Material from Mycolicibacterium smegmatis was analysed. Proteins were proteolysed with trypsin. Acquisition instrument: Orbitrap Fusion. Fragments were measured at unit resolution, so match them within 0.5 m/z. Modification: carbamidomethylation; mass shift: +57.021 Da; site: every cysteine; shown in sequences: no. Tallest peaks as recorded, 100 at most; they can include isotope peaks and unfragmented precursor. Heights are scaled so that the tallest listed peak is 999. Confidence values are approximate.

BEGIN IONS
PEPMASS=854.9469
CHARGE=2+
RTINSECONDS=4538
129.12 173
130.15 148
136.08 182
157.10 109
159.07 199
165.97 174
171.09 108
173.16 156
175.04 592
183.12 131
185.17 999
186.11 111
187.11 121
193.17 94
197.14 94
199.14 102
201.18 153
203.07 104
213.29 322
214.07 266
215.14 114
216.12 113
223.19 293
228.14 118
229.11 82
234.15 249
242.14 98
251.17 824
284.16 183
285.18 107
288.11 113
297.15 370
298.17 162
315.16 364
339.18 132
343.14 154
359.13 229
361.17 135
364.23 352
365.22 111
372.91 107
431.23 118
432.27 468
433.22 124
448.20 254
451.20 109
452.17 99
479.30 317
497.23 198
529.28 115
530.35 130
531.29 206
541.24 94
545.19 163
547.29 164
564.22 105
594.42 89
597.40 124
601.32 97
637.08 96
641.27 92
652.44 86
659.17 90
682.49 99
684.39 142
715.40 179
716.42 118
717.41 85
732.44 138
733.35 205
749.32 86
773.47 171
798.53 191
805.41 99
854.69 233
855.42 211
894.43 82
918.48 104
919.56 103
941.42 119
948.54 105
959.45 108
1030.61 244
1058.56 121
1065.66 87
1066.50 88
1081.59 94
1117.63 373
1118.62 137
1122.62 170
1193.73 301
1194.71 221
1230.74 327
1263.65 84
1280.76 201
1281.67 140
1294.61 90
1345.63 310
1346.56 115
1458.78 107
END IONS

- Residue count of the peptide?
  A total of 16 residues.

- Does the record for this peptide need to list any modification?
  Nope.

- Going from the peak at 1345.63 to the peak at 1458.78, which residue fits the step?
  A residue mass of 113.08, that of leucine or isoleucine (L/I), matches the observed gap of 113.15.

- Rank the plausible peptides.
  LHLDLSAADVEAEVAR
Reliability: 99%

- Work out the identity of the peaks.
  175.04 y1, 545.19 y5, 773.47 y7, 959.45 y9, 1030.61 y10, 1117.63 y11, 1230.74 y12, 1345.63 y13, 1458.78 y14, 798.53 y15^2, 251.17 b2, 364.23 b3, 479.30 b4, 157.10 y1-H2O, 228.14 y2-H2O, 732.44 b7-H2O, 918.48 b9-H2O, 223.19 a2, 451.20 a4, 365.22 b3 M+1, 1118.62 y11 M+1, 1346.56 y13 M+1

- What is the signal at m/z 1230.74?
  At m/z 1230.74: y12, corresponding to the last 12 residues (LSAADVEAEVAR), charge 1+.